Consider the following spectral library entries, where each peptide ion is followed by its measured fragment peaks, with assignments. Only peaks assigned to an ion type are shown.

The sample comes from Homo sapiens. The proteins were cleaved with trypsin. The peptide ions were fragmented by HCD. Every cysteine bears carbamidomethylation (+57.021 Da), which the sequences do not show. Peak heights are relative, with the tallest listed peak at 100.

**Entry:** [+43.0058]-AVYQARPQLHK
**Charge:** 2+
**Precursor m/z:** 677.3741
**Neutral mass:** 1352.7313
Peak,mz,Rel. Int.,annotation
1,101.0715,13,immonium Q
2,101.1079,6,immonium K
3,110.0718,100,immonium H
4,112.0873,8,immonium R-NH3
5,115.0507,12,b1
6,129.1025,93,y1-H2O
7,130.0862,21,y1-NH3
8,136.0758,52,immonium Y
9,147.1128,32,y1
10,186.1237,17,a2
11,214.1184,31,b2
12,226.1177,6,internal PQ
13,242.1494,3,internal QL
14,251.1494,4,internal LH
15,266.1604,14,y2-H2O
16,284.1715,14,y2
17,292.1297,10,internal YQ
18,377.1829,4,b3
19,570.8149,7,y9++
20,622.3643,7,y5
21,732.3722,6,b6
22,778.4717,3,y6
23,849.4919,11,y7
24,957.4813,9,b8
25,960.5424,3,y8-NH3
26,1042.5851,23,a9
27,1070.5750,17,b9
28,1140.6211,20,y9
29,1207.6354,3,b10
Confidence in the match: 0.99